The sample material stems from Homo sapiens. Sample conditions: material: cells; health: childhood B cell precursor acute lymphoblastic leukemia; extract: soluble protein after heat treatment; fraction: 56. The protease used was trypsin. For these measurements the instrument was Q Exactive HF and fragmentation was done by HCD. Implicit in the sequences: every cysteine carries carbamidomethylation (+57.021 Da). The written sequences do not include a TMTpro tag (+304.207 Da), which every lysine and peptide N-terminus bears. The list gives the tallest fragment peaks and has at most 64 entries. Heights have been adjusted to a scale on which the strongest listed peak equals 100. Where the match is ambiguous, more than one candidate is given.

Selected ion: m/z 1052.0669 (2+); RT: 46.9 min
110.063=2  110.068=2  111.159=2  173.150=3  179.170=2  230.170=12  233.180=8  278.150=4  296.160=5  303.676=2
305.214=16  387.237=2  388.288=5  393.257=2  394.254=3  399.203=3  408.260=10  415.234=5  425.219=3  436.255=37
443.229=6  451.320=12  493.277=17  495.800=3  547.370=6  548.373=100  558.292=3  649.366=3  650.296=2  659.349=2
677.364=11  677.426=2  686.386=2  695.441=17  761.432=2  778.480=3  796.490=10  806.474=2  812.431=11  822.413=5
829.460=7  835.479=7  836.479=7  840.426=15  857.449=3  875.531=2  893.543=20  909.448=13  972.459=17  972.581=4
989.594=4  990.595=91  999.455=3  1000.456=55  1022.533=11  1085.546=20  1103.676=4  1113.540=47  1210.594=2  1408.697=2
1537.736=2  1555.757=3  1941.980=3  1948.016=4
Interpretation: MGPSYCLPPTFPK
ID confidence: very high
Modified residues: only the fixed ones
Chemical formula: C85[13C]14H153N17[15N]4O24S2
Cleavages seen: 11 of 12
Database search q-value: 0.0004
From protein: Phosphoribosylformylglycinamidine synthase (PFAS, O15067)
Protein positions: 1039-1051
Species: Homo sapiens
Measured neutral mass: 2102.119 Da
Residues whose order the peaks leave open: P3-S4
Annotation: 451.32: y(1) | 548.37: y(2) | 695.44: y(3) | 796.49: y(4) | 893.54: y(5) | 990.60: y(6) | 495.80: y(6)^2+ | 1103.68: y(7) | 436.26: b(1) | 493.28: b(2) | 677.36: b(4) | 840.43: b(5) | 1000.46: b(6) | 1113.54: b(7) | 1210.59: b(8) | 1408.70: b(10) | 1555.76: b(11) | 778.48: y(4)-H2O | 875.53: y(5)-H2O | 972.58: y(6)-H2O | 659.35: b(4)-H2O | 822.41: b(5)-H2O | 408.26: a(1) | 649.37: a(4) | 812.43: a(5) | 972.46: a(6) | 1085.55: a(7) | 278.15: int. PPT-H2O | 296.16: int. PPT | 443.23: int. PPTF | 305.21: tag ion